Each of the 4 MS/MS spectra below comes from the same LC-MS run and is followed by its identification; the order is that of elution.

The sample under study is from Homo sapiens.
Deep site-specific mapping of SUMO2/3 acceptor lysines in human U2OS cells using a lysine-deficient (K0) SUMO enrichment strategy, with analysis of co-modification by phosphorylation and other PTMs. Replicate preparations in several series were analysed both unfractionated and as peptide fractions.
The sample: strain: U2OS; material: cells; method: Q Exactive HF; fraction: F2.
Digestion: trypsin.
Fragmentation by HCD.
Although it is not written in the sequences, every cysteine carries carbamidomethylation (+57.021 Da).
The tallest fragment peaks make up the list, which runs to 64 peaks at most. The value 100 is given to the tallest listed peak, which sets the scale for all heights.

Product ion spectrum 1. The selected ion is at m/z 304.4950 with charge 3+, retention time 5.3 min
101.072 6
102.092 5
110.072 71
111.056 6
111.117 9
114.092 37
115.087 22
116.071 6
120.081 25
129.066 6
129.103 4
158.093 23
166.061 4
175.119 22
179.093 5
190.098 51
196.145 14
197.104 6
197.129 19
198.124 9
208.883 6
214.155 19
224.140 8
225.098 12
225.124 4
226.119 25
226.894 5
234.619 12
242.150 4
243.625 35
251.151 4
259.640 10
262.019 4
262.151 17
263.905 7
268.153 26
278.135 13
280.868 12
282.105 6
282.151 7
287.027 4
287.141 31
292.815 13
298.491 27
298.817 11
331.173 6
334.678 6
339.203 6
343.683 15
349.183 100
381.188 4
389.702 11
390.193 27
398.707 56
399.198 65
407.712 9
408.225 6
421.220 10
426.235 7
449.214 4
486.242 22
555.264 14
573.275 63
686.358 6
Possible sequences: {"PQLSHSSR": "near certain"}
PTMs: none
Chemical formula: C37H62N14O13
Precursor error: +1.2 ppm
Bonds covered: 7 of 7
Source protein: E3 ubiquitin-protein ligase RBBP6 (RBBP6, Q7Z6E9)
Location: 1616-1623
Species: Homo sapiens
Measured neutral mass: 910.463 Da
Order not shown by the fragments: none
Peak labels: 175.119 = y(1)+, 262.151 = y(2)+, 349.183 = y(3)+, 486.242 = y(4)+, 243.625 = y(4)++, 573.275 = y(5)+, 287.141 = y(5)++, 686.358 = y(6)+, 343.683 = y(6)++, 407.712 = y(7)++, 226.119 = b(2)+, 339.203 = b(3)+, 426.235 = b(4)+, 282.151 = b(5)++, 158.093 = y(1)-NH3+, 331.173 = y(3)-H2O+, 234.619 = y(4)-H2O++, 555.264 = y(5)-H2O+, 278.135 = y(5)-H2O++, 334.678 = y(6)-H2O++, 398.707 = y(7)-H2O++, 399.198 = y(7)-NH3++, 408.225 = b(4)-H2O+, 198.124 = a(2)+, 298.491 = precursor-H2O+++, 298.817 = precursor-NH3+++, 197.104 = int. SH-CO, 214.155 = int. QL-CO, 225.098 = int. SH, 242.150 = int. QL, 101.072 = imm(Q), 110.072 = imm(H)

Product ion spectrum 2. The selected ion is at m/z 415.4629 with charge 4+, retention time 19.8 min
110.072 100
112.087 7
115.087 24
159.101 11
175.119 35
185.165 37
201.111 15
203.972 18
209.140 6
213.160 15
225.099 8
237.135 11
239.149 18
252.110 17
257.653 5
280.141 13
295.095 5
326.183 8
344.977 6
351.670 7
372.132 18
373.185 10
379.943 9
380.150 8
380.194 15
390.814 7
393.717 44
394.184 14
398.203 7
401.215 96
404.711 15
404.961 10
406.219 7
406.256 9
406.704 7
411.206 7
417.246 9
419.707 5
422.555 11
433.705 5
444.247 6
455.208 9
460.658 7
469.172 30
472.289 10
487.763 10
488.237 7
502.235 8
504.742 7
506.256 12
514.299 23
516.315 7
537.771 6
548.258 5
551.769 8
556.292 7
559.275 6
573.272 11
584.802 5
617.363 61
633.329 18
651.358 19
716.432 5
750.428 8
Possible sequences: {"[Carbamyl]-VHNPGHSHVHLPER": "near certain"}
PTMs: carbamylation on the N-terminus
Chemical formula: C71H107N27O20
Precursor error: +2.4 ppm
Bonds covered: 12 of 13
Source protein: Zinc transporter ZIP10 (SLC39A10, Q9ULF5)
Location: 272-285
Species: Homo sapiens
Measured neutral mass: 1657.822 Da
Order not shown by the fragments: P12-E13
Peak labels: 175.119 = y(1)+, 401.215 = y(3)+, 201.111 = y(3)++, 514.299 = y(4)+, 257.653 = y(4)++, 651.358 = y(5)+, 326.183 = y(5)++, 750.428 = y(6)+, 444.247 = y(7)++, 487.763 = y(8)++, 556.292 = y(9)++, 584.802 = y(10)++, 633.329 = y(11)++, 422.555 = y(11)+++, 506.256 = y(13)+++, 379.943 = y(13)++++, 280.141 = b(2)+, 394.184 = b(3)+, 548.258 = b(5)+, 455.208 = b(8)++, 504.742 = b(9)++, 573.272 = b(10)++, 115.087 = a(1)+, 411.206 = precursor-NH3++++, 209.140 = int. HV-CO, 225.099 = int. HS, 237.135 = int. HV, 252.110 = int. HN, 110.072 = imm(H), 112.087 = imm(R-NH3), 380.194 = y(13)++++ isotope

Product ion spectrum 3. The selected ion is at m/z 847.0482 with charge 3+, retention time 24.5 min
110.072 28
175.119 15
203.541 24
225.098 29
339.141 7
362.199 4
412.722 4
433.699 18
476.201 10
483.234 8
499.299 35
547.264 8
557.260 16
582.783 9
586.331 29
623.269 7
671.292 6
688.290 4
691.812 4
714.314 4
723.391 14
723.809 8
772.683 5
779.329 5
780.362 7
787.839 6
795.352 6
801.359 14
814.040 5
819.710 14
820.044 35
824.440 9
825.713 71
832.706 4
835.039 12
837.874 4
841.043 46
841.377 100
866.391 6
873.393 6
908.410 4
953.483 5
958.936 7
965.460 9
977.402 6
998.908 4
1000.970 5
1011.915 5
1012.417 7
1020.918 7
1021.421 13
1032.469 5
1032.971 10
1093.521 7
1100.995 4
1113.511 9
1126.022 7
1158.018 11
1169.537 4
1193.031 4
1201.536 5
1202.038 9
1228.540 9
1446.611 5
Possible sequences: {"HSGGHFTAAVQAM[Oxidation]DCETHSPQVR": "near certain"}
PTMs: oxidation on M13
Chemical formula: C104H159N35O36S2
Precursor error: +3.9 ppm
Bonds covered: 19 of 22
Source protein: Dual specificity tyrosine-phosphorylation-regulated kinase 1A (DYRK1A, Q13627)
Location: 537-559
Species: Homo sapiens
Measured neutral mass: 2538.123 Da
Order not shown by the fragments: P20-V22
Peak labels: 175.119 = y(1)+, 499.299 = y(4)+, 586.331 = y(5)+, 723.391 = y(6)+, 362.199 = y(6)++, 824.440 = y(7)+, 412.722 = y(7)++, 953.483 = y(8)+, 1113.511 = y(9)+, 557.260 = y(9)++, 1228.540 = y(10)+, 688.290 = y(11)++, 1446.611 = y(12)+, 723.809 = y(12)++, 787.839 = y(13)++, 908.410 = y(16)++, 958.936 = y(17)++, 1032.469 = y(18)++, 1100.995 = y(19)++, 1158.018 = y(21)++, 1201.536 = y(22)++, 801.359 = y(22)+++, 225.098 = b(2)+, 339.141 = b(4)+, 476.201 = b(5)+, 623.269 = b(6)+, 795.352 = b(8)+, 866.391 = b(9)+, 433.699 = b(9)++, 965.460 = b(10)+, 483.234 = b(10)++, 1093.521 = b(11)+, 547.264 = b(11)++, 582.783 = b(12)++, 977.402 = b(18)++, 1020.918 = b(19)++, 691.812 = y(12)-CH4SO++, 779.329 = y(13)-NH3++, 1126.022 = y(21)-CH4SO++, 1169.537 = y(22)-CH4SO++, 1193.031 = y(22)-NH3++, 1011.915 = b(19)-H2O++, 825.713 = precursor-CH4SO+++, 841.043 = precursor-H2O+++, 841.377 = precursor-NH3+++, 110.072 = imm(H), 1012.417 = b(19)-H2O++ isotope, 1021.421 = b(19)++ isotope, 1032.971 = y(18)++ isotope, 1202.038 = y(22)++ isotope

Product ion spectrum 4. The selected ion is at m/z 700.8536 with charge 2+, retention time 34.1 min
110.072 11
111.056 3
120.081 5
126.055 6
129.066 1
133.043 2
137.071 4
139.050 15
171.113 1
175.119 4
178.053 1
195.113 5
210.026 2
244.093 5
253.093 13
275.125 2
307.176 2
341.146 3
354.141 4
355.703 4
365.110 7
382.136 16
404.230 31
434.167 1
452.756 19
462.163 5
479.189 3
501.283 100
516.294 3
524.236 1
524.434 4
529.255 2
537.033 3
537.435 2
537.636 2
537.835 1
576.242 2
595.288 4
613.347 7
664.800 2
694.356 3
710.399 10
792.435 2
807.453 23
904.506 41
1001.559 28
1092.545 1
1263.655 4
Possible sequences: {"[Acetyl]-GGNEPPPPPPPFR": "near certain"}
PTMs: acetylation on the N-terminus
Chemical formula: C65H93N17O18
Precursor error: +3.0 ppm
Bonds covered: 7 of 12
Source protein: Serine/threonine-protein phosphatase 1 regulatory subunit 10 (PPP1R10, Q96QC0)
Location: 711-723
Species: Homo sapiens
Measured neutral mass: 1399.693 Da
Order not shown by the fragments: G1-E4, P10-F12
Peak labels: 175.119 = y(1)+, 516.294 = y(4)+, 613.347 = y(5)+, 710.399 = y(6)+, 355.703 = y(6)++, 807.453 = y(7)+, 404.230 = y(7)++, 904.506 = y(8)+, 452.756 = y(8)++, 1001.559 = y(9)+, 501.283 = y(9)++, 139.050 = b(2)-H2O+, 253.093 = b(3)-H2O+, 382.136 = b(4)-H2O+, 479.189 = b(5)-H2O+, 576.242 = b(6)-H2O+, 129.066 = a(2)+, 195.113 = int. PP, 244.093 = int. NE, 341.146 = int. NEP, 120.081 = imm(F)